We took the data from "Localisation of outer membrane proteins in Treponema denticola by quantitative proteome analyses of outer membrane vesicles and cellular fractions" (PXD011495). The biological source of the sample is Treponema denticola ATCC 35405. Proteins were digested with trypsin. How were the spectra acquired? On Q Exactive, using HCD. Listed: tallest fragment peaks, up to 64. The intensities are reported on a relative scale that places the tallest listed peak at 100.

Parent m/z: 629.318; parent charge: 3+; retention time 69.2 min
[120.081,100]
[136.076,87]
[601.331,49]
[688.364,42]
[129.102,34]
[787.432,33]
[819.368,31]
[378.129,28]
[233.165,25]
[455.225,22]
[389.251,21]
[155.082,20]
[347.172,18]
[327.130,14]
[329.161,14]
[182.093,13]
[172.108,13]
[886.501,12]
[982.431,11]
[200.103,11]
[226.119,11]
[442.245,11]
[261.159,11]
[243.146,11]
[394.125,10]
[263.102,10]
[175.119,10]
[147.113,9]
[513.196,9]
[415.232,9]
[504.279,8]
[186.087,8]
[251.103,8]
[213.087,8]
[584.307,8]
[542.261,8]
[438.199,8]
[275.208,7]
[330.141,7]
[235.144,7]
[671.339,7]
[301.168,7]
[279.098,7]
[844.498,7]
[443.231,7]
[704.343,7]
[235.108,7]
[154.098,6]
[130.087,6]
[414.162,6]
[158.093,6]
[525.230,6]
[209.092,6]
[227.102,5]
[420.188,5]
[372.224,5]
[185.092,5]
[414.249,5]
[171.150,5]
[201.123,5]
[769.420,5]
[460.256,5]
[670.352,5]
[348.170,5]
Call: QAFIFDDYVVSPDNKK
Confidence: very strong, 99%
Modifications: none
Explained intensity: 83%
Cleavages seen: 11 of 15
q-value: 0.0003
Protein match: Protease II (ptrB, Q73KS7)
Residues: 128-143
Species: Treponema denticola
Measured neutral mass: 1884.932 Da
Residues the ladder does not order: Q1-A2, F5-Y8
Labelled peaks:
y1: 147.113
y2: 275.208
y3: 389.251
y4: 504.279
y5: 601.331
y5²⁺: 301.168
y6: 688.364
y7: 787.432
y8: 886.501
b2: 200.103
b3: 347.172
b4: 460.256
y1-H2O: 129.102
y1-NH3: 130.087
y3-NH3: 372.224
y5-NH3: 584.307
y6-H2O: 670.352
y6-NH3: 671.339
y7-H2O: 769.420
b2-H2O: 182.093
b3-H2O: 329.161
b3-NH3: 330.141
b4-H2O: 442.245
b4-NH3: 443.231
b6-H2O: 704.343
b7-H2O: 819.368
b8-H2O: 982.431
a2: 172.108
SP internal: 185.092
PD internal: 213.087
FI-CO internal: 233.165
FD-CO internal: 235.108
NK internal: 243.146
DY-CO internal: 251.103
FI internal: 261.159
FD internal: 263.102
DY internal: 279.098
PDN internal: 327.130
FDD internal: 378.129
DDY internal: 394.125
SPDN internal: 414.162
PDNK internal: 455.225
imm F: 120.081
imm Y: 136.076